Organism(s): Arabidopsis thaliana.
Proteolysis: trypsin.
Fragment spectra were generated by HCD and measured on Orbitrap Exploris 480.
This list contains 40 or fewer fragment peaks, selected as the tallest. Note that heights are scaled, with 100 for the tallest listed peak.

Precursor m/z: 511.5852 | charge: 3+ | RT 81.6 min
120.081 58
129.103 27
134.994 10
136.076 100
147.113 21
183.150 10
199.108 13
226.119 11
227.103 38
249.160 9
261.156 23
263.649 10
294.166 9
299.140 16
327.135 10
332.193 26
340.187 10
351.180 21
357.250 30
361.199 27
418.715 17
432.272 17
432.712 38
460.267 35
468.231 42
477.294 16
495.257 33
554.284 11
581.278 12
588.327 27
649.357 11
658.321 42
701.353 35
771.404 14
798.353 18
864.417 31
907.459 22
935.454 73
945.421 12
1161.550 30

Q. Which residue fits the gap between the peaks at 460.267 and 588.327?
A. The spacing comes out at 128.060. That corresponds to glutamine (Q), residue mass 128.059.

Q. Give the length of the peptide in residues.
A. Residue count: 12.

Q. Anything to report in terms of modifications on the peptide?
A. Yep: methylthio (MMTS) blocking on C7.

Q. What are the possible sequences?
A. RGFVQFC[Methylthio]YEPIK, probability 0.99

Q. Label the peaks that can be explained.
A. 120.081 is F immonium | 129.103 is y1-H2O | 136.076 is Y immonium | 147.113 is y1 | 340.187 is internal-EPI | 357.250 is y3 | 361.199 is b3 | 432.272 is a4 | 460.267 is b4 | 588.327 is b5 | 649.357 is y5 | 798.353 is y6 | 945.421 is y7

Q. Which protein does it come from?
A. Elongation factor 2 (LOS1, Q9ASR1), residues 269 to 280 (shared; other genes: 2).